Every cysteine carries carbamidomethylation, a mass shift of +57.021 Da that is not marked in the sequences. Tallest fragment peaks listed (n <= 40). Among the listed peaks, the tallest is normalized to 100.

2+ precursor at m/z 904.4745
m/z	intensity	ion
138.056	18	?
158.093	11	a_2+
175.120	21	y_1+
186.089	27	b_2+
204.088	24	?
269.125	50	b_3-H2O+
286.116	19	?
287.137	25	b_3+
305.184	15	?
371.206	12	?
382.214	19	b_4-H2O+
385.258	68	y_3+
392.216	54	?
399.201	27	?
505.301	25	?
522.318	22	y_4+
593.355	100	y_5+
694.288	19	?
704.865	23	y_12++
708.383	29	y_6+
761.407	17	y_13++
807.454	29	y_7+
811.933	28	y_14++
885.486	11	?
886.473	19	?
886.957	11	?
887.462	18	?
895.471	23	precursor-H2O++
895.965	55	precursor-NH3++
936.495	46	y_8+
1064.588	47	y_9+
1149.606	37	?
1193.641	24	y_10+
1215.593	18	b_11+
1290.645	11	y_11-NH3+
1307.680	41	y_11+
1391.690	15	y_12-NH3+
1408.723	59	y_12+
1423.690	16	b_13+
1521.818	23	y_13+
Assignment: NATLTNEKEVDAHPIR, 0.50; alternatively NATLTNEKEVDAHPLR, 0.50

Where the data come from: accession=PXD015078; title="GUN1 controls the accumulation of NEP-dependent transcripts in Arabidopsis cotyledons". In terms of species, the sample is from Arabidopsis thaliana. Experimental condition: strain: Col-0; genotype: wild type; material: seedlings (cotyledons); treatment: lincomycin; time: 6 days after sowing; extract: soluble protein fraction. Cleaved with trypsin. Which instrument? Q Exactive.